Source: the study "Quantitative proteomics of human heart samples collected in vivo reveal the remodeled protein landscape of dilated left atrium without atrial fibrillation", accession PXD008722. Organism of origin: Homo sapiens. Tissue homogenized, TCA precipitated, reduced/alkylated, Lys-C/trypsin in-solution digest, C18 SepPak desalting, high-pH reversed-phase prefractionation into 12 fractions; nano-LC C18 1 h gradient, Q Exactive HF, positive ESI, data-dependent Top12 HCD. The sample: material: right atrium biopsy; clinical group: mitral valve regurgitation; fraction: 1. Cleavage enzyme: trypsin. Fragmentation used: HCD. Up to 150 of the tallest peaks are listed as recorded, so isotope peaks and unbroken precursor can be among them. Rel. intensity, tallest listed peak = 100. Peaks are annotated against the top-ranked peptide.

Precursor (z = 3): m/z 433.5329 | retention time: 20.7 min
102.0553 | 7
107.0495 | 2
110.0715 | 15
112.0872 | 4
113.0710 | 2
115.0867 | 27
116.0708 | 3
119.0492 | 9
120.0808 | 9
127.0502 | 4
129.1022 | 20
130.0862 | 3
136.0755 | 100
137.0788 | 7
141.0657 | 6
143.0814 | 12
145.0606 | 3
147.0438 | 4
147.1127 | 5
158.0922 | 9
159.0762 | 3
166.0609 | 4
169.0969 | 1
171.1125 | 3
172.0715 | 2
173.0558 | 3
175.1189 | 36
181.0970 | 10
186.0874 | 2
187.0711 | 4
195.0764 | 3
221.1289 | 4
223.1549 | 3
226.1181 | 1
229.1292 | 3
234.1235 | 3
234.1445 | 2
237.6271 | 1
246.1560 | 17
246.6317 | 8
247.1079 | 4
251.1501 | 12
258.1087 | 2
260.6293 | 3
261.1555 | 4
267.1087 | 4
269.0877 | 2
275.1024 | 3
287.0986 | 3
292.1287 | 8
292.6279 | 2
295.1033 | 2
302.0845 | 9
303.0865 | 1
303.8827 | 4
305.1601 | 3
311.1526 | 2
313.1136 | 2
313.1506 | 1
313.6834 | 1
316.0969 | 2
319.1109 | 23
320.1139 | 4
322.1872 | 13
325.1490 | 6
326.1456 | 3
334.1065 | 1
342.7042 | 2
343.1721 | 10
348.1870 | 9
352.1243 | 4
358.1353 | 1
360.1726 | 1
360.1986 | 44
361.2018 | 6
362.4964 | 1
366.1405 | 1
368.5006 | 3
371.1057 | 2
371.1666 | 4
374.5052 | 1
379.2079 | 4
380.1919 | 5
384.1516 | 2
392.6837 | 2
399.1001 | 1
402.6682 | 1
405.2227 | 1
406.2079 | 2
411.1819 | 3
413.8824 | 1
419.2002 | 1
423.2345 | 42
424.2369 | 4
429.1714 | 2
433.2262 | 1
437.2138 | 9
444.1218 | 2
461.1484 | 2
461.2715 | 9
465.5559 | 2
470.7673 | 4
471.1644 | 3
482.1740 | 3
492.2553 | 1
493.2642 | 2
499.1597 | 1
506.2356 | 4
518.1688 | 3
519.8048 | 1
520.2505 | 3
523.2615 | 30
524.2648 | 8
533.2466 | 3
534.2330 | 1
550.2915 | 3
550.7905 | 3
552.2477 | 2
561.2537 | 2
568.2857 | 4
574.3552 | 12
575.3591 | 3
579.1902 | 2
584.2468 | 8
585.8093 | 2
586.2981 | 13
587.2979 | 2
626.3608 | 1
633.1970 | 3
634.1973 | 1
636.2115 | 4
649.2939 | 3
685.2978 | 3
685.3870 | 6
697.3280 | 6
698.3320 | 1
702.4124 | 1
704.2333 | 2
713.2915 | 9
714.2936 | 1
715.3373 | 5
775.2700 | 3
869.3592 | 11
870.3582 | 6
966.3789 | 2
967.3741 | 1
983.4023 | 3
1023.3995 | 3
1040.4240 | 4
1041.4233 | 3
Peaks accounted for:
mz,ion
102.0553,imm E
110.0715,imm H
112.0872,imm R-17
120.0808,imm F
136.0755,imm Y
137.0788,imm Y+i
158.0922,y1-17
175.1189,y1
223.1549,a2
251.1501,b2
305.1601,y2-17
316.0969,EGM(ox)-18 internal
322.1872,y2
334.1065,EGM(ox) internal
380.1919,b3
405.2227,y3-18
406.2079,y3-17
419.2002,b4-18
423.2345,y3
424.2369,y3+i
437.2138,b4
471.1644,HEGM(ox) internal
520.2505,b5-64
568.2857,y4-18
584.2468,b5
586.2981,y4
587.2979,y4+i
649.2939,b6-64
685.2978,a6
697.3280,y5-18
698.3320,y5-18+i
713.2915,b6
714.2936,b6+i
715.3373,y5
Candidate: LHEGM(ox)EYTFR (prob. 99%)
PTMs: oxidation on M5 | Formula: C57H83N15O18S | Precursor mass error: +0.6 ppm | Intensity explained: 39% | Cleavages seen: 8 of 9 | Taxon: Homo sapiens | Residues whose order the peaks leave open: L1-H2